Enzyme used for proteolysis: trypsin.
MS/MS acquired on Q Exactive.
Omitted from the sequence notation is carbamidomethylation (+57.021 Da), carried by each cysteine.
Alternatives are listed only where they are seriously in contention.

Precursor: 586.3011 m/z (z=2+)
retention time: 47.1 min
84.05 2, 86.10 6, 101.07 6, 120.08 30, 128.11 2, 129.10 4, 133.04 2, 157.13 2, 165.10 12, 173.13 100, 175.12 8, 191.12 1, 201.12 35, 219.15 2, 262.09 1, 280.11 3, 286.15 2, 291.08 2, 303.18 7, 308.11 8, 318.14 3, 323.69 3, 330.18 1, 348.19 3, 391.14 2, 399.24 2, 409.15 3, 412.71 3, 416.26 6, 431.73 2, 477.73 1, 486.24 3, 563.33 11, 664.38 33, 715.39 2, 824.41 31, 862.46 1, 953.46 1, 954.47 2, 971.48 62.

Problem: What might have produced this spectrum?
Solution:
* TVFCTFLQR, high, 99%

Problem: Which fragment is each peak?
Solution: a2 = 173.13, y7 = 971.48, b2 = 201.12, y5 = 664.38, y6 = 824.41, imm(F) = 120.08, y4 = 563.33, y1 = 175.12, FC internal = 308.11, y2 = 303.18, y3 = 416.26, imm(Q) = 101.07, imm(L/I) = 86.10, y5-H2O++ = 323.69, FC-CO internal = 280.11, y7++ = 486.24, y6++ = 412.71, FCT internal = 409.15, b3 = 348.19, y2-NH3 = 286.15, imm(C(cam)) = 133.04, imm(Q-NH3) = 84.05, FCT-H2O internal = 391.14, y3-NH3 = 399.24, CT internal = 262.09, b3-H2O = 330.18, y7-H2O = 953.46

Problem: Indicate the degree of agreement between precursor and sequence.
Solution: theoretical_mz=586.3001; error=+1.8 ppm.

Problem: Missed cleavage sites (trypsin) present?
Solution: Missed sites: 0.

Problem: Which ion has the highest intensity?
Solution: mz=173.13; ion=a2; description=the first 2 residues (TV), charge 1+, minus CO

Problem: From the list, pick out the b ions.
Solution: b2 and b3.